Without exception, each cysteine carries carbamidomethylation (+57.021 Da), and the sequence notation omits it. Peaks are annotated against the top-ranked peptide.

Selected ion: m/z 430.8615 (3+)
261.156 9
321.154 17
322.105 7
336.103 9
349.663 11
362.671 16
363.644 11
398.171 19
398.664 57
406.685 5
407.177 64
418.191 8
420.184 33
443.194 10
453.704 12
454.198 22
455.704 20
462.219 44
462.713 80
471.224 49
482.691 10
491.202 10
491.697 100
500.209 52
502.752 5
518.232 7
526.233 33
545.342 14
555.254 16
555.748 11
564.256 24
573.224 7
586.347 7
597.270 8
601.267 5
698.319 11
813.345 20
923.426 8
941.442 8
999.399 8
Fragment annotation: {"y2": 261.156, "y8-H2O^2": 462.219, "y8-NH3^2": 462.713, "y8^2": 471.224, "y10-H2O^2": 555.254, "y10-NH3^2": 555.748, "y10^2": 564.256, "y8-H2O": 923.426, "y8": 941.442}
Assignment: YGEPGEVFINK plus a calcium ion in place of two protons (+37.947 Da), site not determined
Confidence: 0.25

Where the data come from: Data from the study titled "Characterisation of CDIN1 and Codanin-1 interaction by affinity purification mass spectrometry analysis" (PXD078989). Sample from Homo sapiens. Experimental condition: strain: HUDEP-2. Enzyme used for proteolysis: trypsin. The measurements used Q Exactive as the mass spectrometer and HCD for fragmentation.